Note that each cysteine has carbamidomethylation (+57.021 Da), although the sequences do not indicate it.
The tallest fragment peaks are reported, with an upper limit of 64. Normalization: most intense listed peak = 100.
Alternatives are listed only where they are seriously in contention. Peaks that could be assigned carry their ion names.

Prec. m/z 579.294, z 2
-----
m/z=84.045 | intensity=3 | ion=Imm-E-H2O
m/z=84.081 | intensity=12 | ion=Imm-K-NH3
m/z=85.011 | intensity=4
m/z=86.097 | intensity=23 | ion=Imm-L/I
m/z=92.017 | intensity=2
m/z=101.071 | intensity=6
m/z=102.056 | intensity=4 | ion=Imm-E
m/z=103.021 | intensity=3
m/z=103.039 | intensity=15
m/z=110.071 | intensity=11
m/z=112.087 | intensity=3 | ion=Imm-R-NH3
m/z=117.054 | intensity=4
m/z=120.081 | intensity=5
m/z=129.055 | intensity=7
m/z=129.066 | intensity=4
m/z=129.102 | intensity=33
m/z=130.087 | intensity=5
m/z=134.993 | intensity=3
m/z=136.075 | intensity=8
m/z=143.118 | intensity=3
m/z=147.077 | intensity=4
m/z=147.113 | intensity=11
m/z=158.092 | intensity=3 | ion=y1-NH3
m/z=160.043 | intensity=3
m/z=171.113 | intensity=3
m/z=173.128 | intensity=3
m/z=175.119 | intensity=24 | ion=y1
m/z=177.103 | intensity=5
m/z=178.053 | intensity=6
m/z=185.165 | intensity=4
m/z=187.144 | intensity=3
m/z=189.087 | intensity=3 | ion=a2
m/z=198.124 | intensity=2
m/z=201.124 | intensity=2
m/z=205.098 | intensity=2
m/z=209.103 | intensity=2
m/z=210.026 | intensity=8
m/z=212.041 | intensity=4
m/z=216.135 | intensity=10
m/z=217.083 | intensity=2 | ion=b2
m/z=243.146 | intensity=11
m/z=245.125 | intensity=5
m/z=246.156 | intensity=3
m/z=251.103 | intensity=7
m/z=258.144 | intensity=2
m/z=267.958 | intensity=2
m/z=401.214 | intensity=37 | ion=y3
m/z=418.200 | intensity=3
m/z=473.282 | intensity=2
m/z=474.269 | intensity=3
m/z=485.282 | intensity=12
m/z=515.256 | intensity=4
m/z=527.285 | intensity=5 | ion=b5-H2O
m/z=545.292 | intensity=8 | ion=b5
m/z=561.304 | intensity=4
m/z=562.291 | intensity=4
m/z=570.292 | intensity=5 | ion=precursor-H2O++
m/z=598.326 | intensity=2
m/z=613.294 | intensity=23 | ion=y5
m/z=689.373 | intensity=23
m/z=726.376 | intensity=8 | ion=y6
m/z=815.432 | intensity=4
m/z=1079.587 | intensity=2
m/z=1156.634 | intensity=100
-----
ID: DTSKLPDPER
Probability correct: 99%
Molecular formula: C48H80N14O19 | Monoisotopic mass: 1156.5724 Da | Explained intensity: 30% | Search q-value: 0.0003 | Source protein: Signal recognition particle subunit SRP72 (SRP72, P38688) | Organism: Saccharomyces cerevisiae

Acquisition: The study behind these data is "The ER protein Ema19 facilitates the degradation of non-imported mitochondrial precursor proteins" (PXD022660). Species in the dataset: Chlamydomonas reinhardtii and Saccharomyces cerevisiae. The study asks how the ER membrane protein Ema19 affects the fate of mitochondrial precursor proteins that fail to be imported in yeast. Sample conditions: material: cell lysate; medium: full medium with 2% glucose; extract: GFP-Trap co-immunoprecipitation, on-bead tryptic digest. Proteolysis: trypsin. Run on Q Exactive HF. These are deconvoluted peaks, so an ion of higher charge, the precursor included, can appear at its 1+ m/z.